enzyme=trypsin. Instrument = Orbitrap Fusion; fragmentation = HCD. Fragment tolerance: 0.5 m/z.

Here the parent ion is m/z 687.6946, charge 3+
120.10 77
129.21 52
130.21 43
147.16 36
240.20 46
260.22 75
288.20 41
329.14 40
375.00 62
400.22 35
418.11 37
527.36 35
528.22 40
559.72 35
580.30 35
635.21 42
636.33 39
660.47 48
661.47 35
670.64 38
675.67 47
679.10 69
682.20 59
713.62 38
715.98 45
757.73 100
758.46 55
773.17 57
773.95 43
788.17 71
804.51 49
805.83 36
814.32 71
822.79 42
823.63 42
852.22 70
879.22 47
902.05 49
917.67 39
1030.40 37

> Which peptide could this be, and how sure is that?
ASFELGHGLGNQHWPAVIK
P(correct): 99%
Runners-up: none found

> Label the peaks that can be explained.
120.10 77 immonium F
129.21 52 none
130.21 43 none
147.16 36 y1
240.20 46 none
260.22 75 y2
288.20 41 none
329.14 40 none
375.00 62 none
400.22 35 b8++
418.11 37 none
527.36 35 y5
528.22 40 none
559.72 35 none
580.30 35 none
635.21 42 y17+++
636.33 39 none
660.47 48 y12++
661.47 35 none
670.64 38 none
675.67 47 none
679.10 69 none
682.20 59 none
713.62 38 y6
715.98 45 none
757.73 100 y14++
758.46 55 none
773.17 57 none
773.95 43 none
788.17 71 none
804.51 49 none
805.83 36 none
814.32 71 y15++
822.79 42 none
823.63 42 none
852.22 70 b16++
879.22 47 none
902.05 49 none
917.67 39 none
1030.40 37 none